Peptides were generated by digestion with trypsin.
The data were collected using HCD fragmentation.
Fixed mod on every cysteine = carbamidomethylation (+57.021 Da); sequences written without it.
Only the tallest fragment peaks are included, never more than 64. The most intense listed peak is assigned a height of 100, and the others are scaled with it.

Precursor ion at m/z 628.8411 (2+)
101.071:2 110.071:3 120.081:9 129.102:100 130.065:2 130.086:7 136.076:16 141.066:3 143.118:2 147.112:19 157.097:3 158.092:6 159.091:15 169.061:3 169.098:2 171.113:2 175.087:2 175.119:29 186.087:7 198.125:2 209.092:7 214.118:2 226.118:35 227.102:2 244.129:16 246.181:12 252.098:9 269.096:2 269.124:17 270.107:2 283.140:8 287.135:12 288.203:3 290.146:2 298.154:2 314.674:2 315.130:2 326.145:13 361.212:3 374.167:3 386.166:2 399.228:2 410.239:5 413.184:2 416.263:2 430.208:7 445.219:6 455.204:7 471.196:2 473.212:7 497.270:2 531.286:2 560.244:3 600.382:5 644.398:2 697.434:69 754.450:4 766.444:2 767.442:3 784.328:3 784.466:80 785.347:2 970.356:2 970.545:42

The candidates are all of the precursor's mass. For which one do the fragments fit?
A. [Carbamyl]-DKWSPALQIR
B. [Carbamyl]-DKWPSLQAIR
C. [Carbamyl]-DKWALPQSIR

A, peptide [Carbamyl]-DKWSPALQIR. Matches (b and y ions) = 10 for A, 7 for B and 6 for C.

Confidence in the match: 0.99
Annotation:
* 101.071 = imm(Q)
* 158.092 = y1-17
* 159.091 = imm(W)
* 169.098 = int(PA)
* 175.119 = y1
* 269.124 = b2-18
* 270.107 = b2-17
* 287.135 = b2
* 288.203 = y2
* 410.239 = int(PALQ)
* 416.263 = y3
* 445.219 = a3
* 455.204 = b3-18
* 473.212 = b3
* 560.244 = b4
* 600.382 = y5
* 697.434 = y6
* 767.442 = y7-17
* 784.466 = y7
* 970.545 = y8